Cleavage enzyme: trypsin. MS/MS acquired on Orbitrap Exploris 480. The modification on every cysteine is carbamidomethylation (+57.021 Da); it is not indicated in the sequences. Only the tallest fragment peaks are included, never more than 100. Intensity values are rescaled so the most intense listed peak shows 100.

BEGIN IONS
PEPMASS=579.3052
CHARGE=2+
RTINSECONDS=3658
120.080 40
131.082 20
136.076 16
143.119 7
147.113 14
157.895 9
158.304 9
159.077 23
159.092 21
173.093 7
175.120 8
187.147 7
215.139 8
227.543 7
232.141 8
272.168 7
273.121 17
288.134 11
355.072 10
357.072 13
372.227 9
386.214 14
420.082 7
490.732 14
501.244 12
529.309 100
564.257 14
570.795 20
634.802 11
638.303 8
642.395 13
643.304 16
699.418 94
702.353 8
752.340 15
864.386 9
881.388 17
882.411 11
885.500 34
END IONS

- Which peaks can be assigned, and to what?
  y(5) 529.309
y(7) 699.418
y(8) 885.500
b(2) 159.077
imm W 159.092
prec-NH3^2+ 570.795
a(2) 131.082
b(3) 273.121
y(6) 642.395
y(1) 175.120
y(2) 232.141

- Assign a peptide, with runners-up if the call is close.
  SANWGLPSLGR
Certainty: 0.99

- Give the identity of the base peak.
  Ion: y(5). m/z: 529.309. Corresponds to the last 5 residues (PSLGR), charge 1+.

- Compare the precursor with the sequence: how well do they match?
  The theoretical value, m/z 579.3067, yields a relative error of -2.6 ppm.